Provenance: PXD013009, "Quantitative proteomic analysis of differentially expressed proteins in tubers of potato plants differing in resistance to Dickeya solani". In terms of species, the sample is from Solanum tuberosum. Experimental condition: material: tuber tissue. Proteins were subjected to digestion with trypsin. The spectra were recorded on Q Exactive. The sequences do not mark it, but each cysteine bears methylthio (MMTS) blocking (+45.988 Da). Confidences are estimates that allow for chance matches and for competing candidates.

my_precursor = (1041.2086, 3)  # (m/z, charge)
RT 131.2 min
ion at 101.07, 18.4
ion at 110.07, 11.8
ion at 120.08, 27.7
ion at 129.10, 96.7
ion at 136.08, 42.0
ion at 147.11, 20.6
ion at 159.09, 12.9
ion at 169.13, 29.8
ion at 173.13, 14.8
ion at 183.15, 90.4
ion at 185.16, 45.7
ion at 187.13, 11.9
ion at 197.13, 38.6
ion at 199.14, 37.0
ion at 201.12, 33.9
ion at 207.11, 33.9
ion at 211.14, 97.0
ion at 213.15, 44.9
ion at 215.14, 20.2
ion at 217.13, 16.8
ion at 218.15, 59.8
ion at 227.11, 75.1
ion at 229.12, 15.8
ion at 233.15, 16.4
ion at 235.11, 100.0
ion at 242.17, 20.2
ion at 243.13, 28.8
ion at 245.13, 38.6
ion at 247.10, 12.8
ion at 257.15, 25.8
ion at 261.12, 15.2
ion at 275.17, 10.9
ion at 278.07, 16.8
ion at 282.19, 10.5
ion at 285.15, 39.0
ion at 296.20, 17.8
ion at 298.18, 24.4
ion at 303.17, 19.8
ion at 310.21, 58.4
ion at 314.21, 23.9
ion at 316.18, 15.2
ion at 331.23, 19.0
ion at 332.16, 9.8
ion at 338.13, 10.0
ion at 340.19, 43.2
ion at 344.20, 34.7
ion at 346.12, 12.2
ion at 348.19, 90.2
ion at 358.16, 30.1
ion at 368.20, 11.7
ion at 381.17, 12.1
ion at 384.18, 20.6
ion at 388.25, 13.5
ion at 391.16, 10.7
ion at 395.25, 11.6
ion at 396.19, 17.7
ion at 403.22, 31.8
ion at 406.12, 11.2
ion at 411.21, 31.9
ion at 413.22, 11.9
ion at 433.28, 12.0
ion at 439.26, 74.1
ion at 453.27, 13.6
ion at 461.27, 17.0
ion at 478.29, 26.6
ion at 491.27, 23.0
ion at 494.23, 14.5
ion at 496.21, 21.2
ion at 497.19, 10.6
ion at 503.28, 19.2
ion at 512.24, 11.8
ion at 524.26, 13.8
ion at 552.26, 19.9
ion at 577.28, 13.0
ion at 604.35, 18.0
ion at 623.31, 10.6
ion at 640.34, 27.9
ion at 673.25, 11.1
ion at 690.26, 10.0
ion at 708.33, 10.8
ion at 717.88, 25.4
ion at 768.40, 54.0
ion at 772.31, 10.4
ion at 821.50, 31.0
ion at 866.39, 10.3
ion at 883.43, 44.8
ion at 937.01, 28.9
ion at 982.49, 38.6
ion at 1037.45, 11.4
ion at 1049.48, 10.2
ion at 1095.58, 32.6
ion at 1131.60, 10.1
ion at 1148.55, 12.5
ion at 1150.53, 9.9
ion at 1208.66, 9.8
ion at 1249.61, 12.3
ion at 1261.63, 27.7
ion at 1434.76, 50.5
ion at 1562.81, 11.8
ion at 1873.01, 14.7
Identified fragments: 110.07 = immonium H; 129.10 = y1-H2O; 136.08 = immonium Y; 235.11 = b2; 275.17 = y2; 310.21 = internal LVP; 340.19 = internal PEI; 348.19 = b3; 388.25 = y3; 406.12 = internal CQQ; 433.28 = a4; 439.26 = internal PIVE; 453.27 = internal PEIL; 461.27 = b4; 494.23 = internal HDIQ; 503.28 = y4; 623.31 = y5-NH3; 640.34 = y5; 717.88 = y13^2; 768.40 = y7; 866.39 = b7; 883.43 = y8; 937.01 = y17^2; 982.49 = y9; 1037.45 = b9; 1095.58 = y10; 1150.53 = b10; 1208.66 = y11; 1249.61 = b11; 1434.76 = y13; 1873.01 = y17
Leading candidate: YAIICQQNGLVPIVEPEILVDGAHDIQK (prob. 0.99)
Mods: only the fixed ones
Theoretical neutral mass: 3120.5988 Da
Matched intensity: 38%
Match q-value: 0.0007
Precursor neutral mass: 3120.604 Da